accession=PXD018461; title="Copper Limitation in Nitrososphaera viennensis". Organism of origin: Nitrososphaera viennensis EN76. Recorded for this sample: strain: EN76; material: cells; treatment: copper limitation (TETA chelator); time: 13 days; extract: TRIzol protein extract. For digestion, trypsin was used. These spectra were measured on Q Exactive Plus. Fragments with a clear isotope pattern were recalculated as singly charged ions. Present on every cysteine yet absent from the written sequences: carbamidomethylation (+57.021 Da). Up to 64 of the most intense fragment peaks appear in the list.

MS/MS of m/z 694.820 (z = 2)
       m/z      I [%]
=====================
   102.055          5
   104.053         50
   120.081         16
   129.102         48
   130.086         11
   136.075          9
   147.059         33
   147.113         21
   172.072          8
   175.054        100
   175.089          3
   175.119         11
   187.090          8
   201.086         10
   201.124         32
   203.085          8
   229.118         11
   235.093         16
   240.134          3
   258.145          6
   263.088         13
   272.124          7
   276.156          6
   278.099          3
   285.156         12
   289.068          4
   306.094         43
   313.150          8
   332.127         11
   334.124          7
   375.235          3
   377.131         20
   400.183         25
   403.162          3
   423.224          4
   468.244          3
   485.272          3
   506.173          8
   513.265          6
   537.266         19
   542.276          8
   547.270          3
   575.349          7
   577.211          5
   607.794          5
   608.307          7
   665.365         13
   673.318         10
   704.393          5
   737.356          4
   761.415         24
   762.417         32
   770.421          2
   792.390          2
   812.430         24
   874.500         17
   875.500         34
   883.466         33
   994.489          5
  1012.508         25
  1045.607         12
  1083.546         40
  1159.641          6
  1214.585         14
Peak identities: {"147.113": "y1 +K", "276.156": "y2 +E", "423.224": "y3 +F", "537.266": "y4 +N", "665.365": "y5 +K", "812.430": "y6 +F", "883.466": "y7 +A", "1012.508": "y8 +E", "1083.546": "y9 +A", "542.276": "y9 2+", "1214.585": "y10 +M", "607.794": "y10 2+", "175.054": "b1 +[+43.0058]-M", "306.094": "b2 +M", "377.131": "b3 +A", "506.173": "b4 +E", "577.211": "b5 +A", "129.102": "y1-H2O", "130.086": "y1-NH3", "258.145": "y2-H2O", "147.059": "a1", "278.099": "a2", "175.089": "int MA-CO", "201.086": "int AE", "203.085": "int MA", "272.124": "int AEA", "332.127": "int MAE", "403.162": "int MAEA", "102.055": "imm. E", "104.053": "imm. M", "120.081": "imm. F"}
Interpretation: [+43.0058]-MMAEAFKNFEK
Reliability: probable
PTMs: carbamylation on the N-terminus
Chemical formula: C61H93N15O18S2
Share of listed intensity explained: 63%
Backbone bonds with an ion: 10 of 10
Organism: Nitrososphaera viennensis
Observed mass: 1387.625 Da
Order not fixed by the main ion series: none